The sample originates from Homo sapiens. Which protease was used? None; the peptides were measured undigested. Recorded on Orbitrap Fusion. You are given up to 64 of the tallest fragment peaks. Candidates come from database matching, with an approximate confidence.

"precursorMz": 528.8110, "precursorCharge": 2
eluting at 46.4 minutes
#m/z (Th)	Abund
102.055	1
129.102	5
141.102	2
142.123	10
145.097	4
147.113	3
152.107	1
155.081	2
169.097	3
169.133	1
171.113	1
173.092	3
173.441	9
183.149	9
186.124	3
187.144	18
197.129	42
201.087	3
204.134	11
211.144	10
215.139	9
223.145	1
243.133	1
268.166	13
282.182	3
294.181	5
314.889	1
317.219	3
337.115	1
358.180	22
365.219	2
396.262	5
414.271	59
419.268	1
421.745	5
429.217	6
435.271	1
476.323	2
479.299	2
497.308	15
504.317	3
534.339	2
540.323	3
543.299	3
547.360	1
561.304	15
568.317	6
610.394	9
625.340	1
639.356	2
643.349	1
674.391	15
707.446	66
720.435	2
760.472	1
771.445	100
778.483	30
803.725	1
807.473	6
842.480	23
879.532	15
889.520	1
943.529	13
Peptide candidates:
1) ITAPLM(+15.99)PLGK: 0.99
Mods: oxidation on M6
Calculated mass: 1055.6049 Da
Error: +2.4 ppm
Explained intensity: 89%
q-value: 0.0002
Residues whose order the peaks leave open: none
Peaks accounted for: 147.113 -> y1 +K | 204.134 -> y2 +G | 317.219 -> y3 +L | 414.271 -> y4 +P | 561.304 -> y5 +M(+15.99) | 674.391 -> y6 +L | 771.445 -> y7 +P | 842.480 -> y8 +A | 421.745 -> y8^2 | 943.529 -> y9 +T | 215.139 -> b2 +IT | 643.349 -> b6 | 129.102 -> y1-H2O | 186.124 -> y2-H2O | 396.262 -> y4-H2O | 497.308 -> y5-CH4SO | 610.394 -> y6-CH4SO | 707.446 -> y7-CH4SO | 778.483 -> y8-CH4SO | 879.532 -> y9-CH4SO | 197.129 -> b2-H2O | 268.166 -> b3-H2O | 365.219 -> b4-H2O | 625.340 -> b6-H2O | 187.144 -> a2 | 141.102 -> int AP-CO | 145.097 -> int TA-CO | 155.081 -> int TA-H2O | 169.097 -> int AP | 171.113 -> int LG | 173.092 -> int TA | 183.149 -> int PL-CO | 211.144 -> int PL | 282.182 -> int APL | 358.180 -> int PLM(+15.99) | 429.217 -> int APLM(+15.99) | 568.317 -> int PLM(+15.99)PL